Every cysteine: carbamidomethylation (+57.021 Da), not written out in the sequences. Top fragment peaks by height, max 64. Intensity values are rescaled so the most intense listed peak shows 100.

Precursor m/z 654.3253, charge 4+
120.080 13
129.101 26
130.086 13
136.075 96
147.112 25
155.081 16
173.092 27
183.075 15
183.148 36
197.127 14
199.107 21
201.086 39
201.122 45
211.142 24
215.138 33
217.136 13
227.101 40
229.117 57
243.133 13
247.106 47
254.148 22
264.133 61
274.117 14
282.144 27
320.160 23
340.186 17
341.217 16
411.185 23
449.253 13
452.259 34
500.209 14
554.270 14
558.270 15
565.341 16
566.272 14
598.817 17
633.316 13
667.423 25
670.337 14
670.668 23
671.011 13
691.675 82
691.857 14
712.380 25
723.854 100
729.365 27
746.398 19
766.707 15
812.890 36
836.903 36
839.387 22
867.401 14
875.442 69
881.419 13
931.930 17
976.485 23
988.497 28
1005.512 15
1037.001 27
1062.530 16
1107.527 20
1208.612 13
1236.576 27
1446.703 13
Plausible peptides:
* EAVELPLTHPEYYEEM(ox)GIRPPK [0.90]
Modified residues: oxidation on M16 | Molecular formula: C118H180N28O37S | Mass error: -2.4 ppm | Explained intensity: 34% | From protein: Probable 26S proteasome regulatory subunit 4 (rpt-2, O16368) | Organism: Caenorhabditis elegans
Ions assigned: 147.112 (y1), 341.217 (y3), 667.423 (y6), 812.890 (y13²⁺), 881.419 (y14²⁺), 931.930 (y15²⁺), 988.497 (y16²⁺), 1037.001 (y17²⁺), 691.675 (y17³⁺), 729.365 (y18³⁺), 201.086 (b2), 129.101 (y1-H2O), 130.086 (y1-NH3), 183.075 (b2-H2O), 282.144 (b3-H2O), 411.185 (b4-H2O), 173.092 (a2), 340.186 (int ELP), 136.075 (imm. Y)

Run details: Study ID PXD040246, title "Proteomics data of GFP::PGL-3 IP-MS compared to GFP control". The sample analysed here came from Caenorhabditis elegans. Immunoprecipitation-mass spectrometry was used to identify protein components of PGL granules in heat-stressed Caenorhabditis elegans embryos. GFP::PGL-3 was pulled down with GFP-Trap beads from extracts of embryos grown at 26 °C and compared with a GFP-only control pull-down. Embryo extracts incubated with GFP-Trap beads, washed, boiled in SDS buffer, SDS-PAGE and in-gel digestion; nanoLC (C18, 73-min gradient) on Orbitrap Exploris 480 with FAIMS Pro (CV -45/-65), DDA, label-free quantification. Recorded for this sample: material: embryos; treatment: heat stress (26 °C); extract: GFP-Trap immunoprecipitation. Digestion enzyme: trypsin. Spectra from Orbitrap Exploris 480, fragmentation method HCD.